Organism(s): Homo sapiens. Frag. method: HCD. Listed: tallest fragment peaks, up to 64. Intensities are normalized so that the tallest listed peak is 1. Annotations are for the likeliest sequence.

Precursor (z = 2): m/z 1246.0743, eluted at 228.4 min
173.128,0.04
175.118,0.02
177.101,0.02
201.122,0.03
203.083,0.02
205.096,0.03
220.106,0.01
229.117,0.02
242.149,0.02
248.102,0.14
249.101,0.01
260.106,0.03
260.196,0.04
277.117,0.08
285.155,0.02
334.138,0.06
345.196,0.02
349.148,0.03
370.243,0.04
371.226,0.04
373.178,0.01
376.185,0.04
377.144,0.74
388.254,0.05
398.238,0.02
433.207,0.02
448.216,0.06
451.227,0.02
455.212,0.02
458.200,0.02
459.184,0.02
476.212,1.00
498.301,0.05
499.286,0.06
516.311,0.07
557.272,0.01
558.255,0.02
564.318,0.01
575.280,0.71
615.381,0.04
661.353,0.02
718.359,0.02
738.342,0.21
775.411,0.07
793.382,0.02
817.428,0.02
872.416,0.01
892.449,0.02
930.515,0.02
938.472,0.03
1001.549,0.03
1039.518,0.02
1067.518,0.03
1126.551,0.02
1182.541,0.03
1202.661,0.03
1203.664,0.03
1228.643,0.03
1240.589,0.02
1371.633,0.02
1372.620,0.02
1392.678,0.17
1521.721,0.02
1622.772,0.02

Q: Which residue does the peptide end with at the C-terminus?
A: K (lysine).

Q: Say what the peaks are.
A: y2 +LK = 260.196 | y3 +Q = 388.254 | y4 +Q = 516.311 | y5 +V = 615.381 | y6 +C[Carbamidomethyl] = 775.411 | y7 +Y = 938.472 | y8 +E = 1067.518 | y9 +D = 1182.541 | y11 +PI = 1392.678 | y12 +E = 1521.721 | y13 +T = 1622.772 | b2 +[Carbamyl]-GF = 248.102 | b3 +E = 377.144 | b4 +V = 476.212 | b5 +V = 575.280 | b6 +Y = 738.342 | y3-H2O = 370.243 | y3-NH3 = 371.226 | y4-H2O = 498.301 | y4-NH3 = 499.286 | b4-H2O = 458.200 | b5-H2O = 557.272 | a2 = 220.106 | a3 = 349.148 | a4 = 448.216 | int EV-CO = 201.122 | int EV = 229.117 | int QL = 242.149 | int C[Carbamidomethyl]V = 260.106 | int FE = 277.117 | int FEV = 376.185 | int EPID = 455.212

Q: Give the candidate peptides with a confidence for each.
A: {"[Carbamyl]-GFEVVYMTEPIDEYC[Carbamidomethyl]VQQLK": "99%"}

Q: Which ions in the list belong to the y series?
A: y2, y3, y4, y5, y6, y7, y8, y9, y11, y12 and y13.

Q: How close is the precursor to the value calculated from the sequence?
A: Error -4.3 ppm vs. calculated m/z 1246.0796.